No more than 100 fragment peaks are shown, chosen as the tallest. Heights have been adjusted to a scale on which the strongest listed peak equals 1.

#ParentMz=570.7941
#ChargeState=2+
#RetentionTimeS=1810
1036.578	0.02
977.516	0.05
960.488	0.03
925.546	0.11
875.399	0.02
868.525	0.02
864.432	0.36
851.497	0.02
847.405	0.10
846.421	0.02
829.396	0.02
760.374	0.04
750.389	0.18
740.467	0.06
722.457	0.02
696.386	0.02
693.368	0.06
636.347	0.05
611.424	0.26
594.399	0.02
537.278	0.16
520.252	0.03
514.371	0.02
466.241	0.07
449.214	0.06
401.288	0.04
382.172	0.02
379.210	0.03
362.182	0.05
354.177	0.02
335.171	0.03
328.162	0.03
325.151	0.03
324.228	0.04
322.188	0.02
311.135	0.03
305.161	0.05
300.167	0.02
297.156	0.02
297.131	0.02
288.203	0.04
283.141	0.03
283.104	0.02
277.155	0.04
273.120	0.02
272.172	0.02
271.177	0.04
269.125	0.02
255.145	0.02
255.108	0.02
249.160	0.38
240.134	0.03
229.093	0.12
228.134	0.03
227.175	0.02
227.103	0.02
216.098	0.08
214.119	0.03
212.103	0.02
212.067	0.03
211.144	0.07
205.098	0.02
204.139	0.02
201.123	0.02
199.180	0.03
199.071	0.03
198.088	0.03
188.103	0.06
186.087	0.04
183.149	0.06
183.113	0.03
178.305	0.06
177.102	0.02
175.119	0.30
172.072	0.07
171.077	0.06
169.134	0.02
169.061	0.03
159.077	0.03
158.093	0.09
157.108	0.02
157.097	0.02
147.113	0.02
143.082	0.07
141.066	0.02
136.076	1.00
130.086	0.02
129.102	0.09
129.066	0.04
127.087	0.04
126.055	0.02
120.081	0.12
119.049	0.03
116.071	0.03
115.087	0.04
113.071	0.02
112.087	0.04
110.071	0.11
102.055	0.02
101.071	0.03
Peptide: YLNGGVASGFR [0.99]
Modified residues: none
Chemical formula: C51H77N15O15
Calculated monoisotopic mass: 1139.5724 Da
Precursor error: +1.1 ppm
Bonds covered: 10 of 10
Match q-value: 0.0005
Organism: Scylla paramamosain
Order taken from the database: none
Peak assignments:
175.119	y1 +R
322.188	y2 +F
379.210	y3 +G
466.241	y4 +S
537.278	y5 +A
636.347	y6 +V
693.368	y7 +G
750.389	y8 +G
864.432	y9 +N
977.516	y10 +L
277.155	b2 +YL
157.108	y1-H2O
158.093	y1-NH3
305.161	y2-NH3
362.182	y3-NH3
449.214	y4-NH3
520.252	y5-NH3
846.421	y9-H2O
847.405	y9-NH3
960.488	y10-NH3
249.160	a2
129.102	internal GV-CO
141.066	internal AS-H2O
157.097	internal GV
159.077	internal AS
172.072	internal NG
177.102	internal GF-CO
205.098	internal GF
214.119	internal GGV
228.134	internal LN
229.093	internal NGG
328.162	internal NGGV
112.087	imm. R-NH3
120.081	imm. F
136.076	imm. Y
Another precursor seems to contribute: NTGQEPIILR (2+), giving b2 216.098, b3 273.120, y2 288.203, y3 401.288, y4 514.371, y5 611.424, y6 740.467, y7 868.525, y8 925.546

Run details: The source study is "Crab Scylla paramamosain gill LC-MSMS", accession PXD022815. The biological material was derived from Scylla paramamosain. Enzymatic digestion was performed using trypsin. Note that the data were acquired on Orbitrap Fusion Lumos with HCD fragmentation.